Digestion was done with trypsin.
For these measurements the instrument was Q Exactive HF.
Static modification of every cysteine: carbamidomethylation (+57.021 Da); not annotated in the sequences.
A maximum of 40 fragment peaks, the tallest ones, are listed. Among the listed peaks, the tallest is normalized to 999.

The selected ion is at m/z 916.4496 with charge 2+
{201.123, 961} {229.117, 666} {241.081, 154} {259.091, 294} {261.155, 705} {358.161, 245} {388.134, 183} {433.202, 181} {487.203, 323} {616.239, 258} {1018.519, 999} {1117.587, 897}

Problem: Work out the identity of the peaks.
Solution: 261.155 = y2 | 433.202 = y4 | 1018.519 = y9 | 1117.587 = y10 | 229.117 = b2 | 358.161 = b3 | 487.203 = b4 | 616.239 = b5 | 201.123 = a2 | 241.081 = int(EE-H2O) | 259.091 = int(EE) | 388.134 = int(EEE)

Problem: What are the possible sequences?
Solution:
1. DLEEEVVSQKIEGDNK (99%)